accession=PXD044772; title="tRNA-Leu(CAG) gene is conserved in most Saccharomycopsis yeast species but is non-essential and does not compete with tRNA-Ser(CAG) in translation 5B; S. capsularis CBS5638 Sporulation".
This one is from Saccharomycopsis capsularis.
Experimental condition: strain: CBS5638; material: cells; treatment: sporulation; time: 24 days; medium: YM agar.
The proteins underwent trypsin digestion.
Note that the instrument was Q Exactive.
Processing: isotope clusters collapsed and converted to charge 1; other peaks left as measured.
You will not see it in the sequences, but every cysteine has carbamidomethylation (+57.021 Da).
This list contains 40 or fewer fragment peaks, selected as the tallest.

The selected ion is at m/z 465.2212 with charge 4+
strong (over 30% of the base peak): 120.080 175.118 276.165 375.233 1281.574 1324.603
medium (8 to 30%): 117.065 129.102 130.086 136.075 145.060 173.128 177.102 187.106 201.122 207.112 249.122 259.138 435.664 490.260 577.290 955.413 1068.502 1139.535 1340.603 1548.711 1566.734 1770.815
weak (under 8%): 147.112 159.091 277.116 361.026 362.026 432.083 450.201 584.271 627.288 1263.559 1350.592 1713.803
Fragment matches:
117.065	a2
120.080	F immonium
145.060	b2
173.128	internal IS-CO
175.118	y1
201.122	internal IS
259.138	y2-NH3
276.165	y2
375.233	y3
490.260	y4
577.290	y5
1263.559	b12-H2O
1281.574	b12
1350.592	b13-H2O
1566.734	y14
1713.803	y15
1770.815	y16
Proposed sequence: SGFELPANIISNSDVTR plus a calcium ion in place of two protons (+37.947 Da), site not determined
Certainty: 90%
Protein match: L2 (DASC09_023710, A0AAV5QK44)
Observed mass: 1856.856 Da